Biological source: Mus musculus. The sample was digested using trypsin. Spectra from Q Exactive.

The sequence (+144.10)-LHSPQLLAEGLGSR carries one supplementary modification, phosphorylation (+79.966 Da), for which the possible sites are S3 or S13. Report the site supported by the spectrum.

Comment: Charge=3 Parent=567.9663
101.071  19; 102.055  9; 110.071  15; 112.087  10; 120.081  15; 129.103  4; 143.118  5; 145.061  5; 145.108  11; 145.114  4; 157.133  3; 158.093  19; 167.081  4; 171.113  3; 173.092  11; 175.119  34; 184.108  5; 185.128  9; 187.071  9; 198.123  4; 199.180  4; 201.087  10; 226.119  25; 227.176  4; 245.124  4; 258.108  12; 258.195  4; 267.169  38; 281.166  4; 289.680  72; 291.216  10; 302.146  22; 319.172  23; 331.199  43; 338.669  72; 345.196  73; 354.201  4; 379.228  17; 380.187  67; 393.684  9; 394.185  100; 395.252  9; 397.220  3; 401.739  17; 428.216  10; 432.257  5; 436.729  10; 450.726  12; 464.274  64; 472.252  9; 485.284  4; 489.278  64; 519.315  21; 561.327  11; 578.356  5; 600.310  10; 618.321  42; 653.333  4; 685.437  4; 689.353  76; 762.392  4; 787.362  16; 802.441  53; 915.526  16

With the modification on S3 there is a fit to b5^2 at 394.185, y5 at 489.278 and y7 at 689.353; with it on S13 there is not. (+144.10)-LHS(+79.97)PQLLAEGLGSR, with S3 as the site.

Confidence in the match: 99%
What each peak is: Q immonium at 101.071, E immonium at 102.055, H immonium at 110.071, R-NH3 immonium at 112.087, internal-GL-CO at 143.118, internal-GS at 145.061, intact tag at 145.108, internal-LA-CO at 157.133, y1-NH3 at 158.093, internal-GL at 171.113, internal-AE-CO at 173.092, y1 at 175.119, internal-LA at 185.128, internal-EG at 187.071, internal-PQ-CO at 198.123, internal-LL-CO at 199.180, internal-AE at 201.087, internal-PQ at 226.119, internal-LL at 227.176, y2-NH3 at 245.124, internal-AEG at 258.108, b1 at 258.195, b4-H3PO4^2 at 281.166, y3-NH3 at 302.146, y3 at 319.172, b5-H3PO4^2 at 345.196, b5^2 at 394.185, b2 at 395.252, b6-H3PO4^2 at 401.739, y4 at 432.257, b6^2 at 450.726, b3-H3PO4 at 464.274, y5-NH3 at 472.252, y5 at 489.278, b4-H3PO4 at 561.327, y6-H2O at 600.310, y6 at 618.321, y7 at 689.353, b5 at 787.362, y8 at 802.441, y9 at 915.526